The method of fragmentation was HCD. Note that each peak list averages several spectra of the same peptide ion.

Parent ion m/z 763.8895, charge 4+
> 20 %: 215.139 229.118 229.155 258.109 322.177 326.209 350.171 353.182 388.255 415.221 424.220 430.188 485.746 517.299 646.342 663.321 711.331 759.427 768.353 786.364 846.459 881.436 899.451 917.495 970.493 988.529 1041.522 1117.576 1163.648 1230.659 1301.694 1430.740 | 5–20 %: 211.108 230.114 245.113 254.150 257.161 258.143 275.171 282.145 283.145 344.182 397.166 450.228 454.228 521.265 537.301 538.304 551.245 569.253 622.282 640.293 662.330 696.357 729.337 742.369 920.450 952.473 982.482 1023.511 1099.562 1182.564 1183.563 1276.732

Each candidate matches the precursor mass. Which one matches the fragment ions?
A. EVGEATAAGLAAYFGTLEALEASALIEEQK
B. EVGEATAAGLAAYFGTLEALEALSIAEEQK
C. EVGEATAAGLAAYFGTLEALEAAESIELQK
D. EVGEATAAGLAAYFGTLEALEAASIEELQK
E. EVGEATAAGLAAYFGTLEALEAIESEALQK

D
Number of matched b and y ions: 15 for A, 13 for B, 16 for C, 18 for D and 14 for E.

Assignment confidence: 99%
Annotated peaks:
* 275.171 = y_2
* 388.255 = y_3
* 517.299 = y_4
* 646.342 = y_5
* 759.427 = y_6
* 846.459 = y_7
* 917.495 = y_8
* 988.529 = y_9
* 1117.576 = y_10
* 1230.659 = y_11
* 1301.694 = y_12
* 1430.740 = y_13
* 229.118 = b_2
* 729.337 = b_8
* 786.364 = b_9
* 899.451 = b_10
* 970.493 = b_11
* 1041.522 = b_12
* 257.161 = y_2-H2O
* 415.221 = y_7-NH3^2+
* 1099.562 = y_10-H2O
* 211.108 = b_2-H2O
* 569.253 = b_6-H2O
* 640.293 = b_7-H2O
* 711.331 = b_8-H2O
* 768.353 = b_9-H2O
* 881.436 = b_10-H2O
* 952.473 = b_11-H2O
* 1023.511 = b_12-H2O
* 258.143 = a_3
* 215.139 = int TL
* 230.114 = int AAS
* 258.109 = int GEA
* 344.182 = int TLE